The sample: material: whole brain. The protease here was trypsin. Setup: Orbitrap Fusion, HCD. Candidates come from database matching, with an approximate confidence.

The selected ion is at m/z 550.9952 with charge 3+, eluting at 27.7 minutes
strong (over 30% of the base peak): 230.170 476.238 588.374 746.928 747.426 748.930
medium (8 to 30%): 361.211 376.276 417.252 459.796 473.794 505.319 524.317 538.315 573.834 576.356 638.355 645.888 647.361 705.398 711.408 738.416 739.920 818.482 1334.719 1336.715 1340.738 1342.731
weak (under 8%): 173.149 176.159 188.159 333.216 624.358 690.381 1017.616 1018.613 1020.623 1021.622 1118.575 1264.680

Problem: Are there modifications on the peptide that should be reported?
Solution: Yes (a TMT 6/10/11-plex tag on the N-terminus, a TMT 6/10/11-plex tag on K3 and a TMT 6/10/11-plex tag on K8).

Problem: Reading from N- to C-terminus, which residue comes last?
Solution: Lysine, written K.

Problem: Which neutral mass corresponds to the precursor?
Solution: 1649.964 Da [(m/z − 1.00728) × 3].

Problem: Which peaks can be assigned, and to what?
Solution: y1+ +K[TMT6plex] at 376.28, y2+ +E at 505.32, y3+ +A at 576.36, y4+ +E at 705.40, y5+ +L at 818.48, y6++ +K[TMT6plex] at 588.37, y7++ +D at 645.89, b1+ +[TMT6plex]-M at 361.21, b2+ +D at 476.24, b3++ +K[TMT6plex] at 417.25, b4++ +L at 473.79, b5++ +E at 538.32, b6++ +A at 573.83, b7++ +E at 638.36, a1+ at 333.22, intact tag at 230.17

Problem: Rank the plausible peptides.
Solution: [TMT6plex]-MDK[TMT6plex]LEAEK[TMT6plex]
How sure: 99%

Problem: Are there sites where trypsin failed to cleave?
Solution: The enzyme failed to cut after K3, giving a count of 1.